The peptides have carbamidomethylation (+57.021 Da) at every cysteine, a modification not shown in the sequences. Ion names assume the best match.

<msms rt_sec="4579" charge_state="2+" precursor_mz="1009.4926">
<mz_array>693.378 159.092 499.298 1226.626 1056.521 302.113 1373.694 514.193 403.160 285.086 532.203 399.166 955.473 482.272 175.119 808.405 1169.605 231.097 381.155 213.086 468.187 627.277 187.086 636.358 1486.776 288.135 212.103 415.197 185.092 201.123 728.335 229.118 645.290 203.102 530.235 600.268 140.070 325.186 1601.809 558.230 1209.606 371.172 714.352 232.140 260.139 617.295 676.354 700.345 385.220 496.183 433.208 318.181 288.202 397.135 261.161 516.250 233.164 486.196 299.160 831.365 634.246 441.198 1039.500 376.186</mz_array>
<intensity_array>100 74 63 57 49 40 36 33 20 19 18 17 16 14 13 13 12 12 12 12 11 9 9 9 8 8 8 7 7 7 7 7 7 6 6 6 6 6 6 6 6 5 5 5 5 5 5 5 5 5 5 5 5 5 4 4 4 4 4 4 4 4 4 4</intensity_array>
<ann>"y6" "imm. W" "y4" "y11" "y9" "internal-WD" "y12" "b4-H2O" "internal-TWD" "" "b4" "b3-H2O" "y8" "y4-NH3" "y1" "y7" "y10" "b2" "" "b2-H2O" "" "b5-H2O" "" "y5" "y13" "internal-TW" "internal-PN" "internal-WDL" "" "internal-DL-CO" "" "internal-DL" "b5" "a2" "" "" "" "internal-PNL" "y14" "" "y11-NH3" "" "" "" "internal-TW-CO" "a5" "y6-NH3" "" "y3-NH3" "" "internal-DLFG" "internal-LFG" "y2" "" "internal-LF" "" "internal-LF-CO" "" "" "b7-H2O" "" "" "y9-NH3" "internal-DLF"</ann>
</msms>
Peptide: ETWDLFGITFDGHPNLR 0.99
PTMs: none | Calculated monoisotopic mass: 2016.9694 Da | Backbone bonds with an ion: 14 of 16 | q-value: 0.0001 | From protein: NADH-quinone oxidoreductase subunit C/D (nuoC, Q8XCW9)

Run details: Taxon: Escherichia coli. Digestion protease: trypsin. Mass spectrometer: Q Exactive. Fragmentation method: HCD.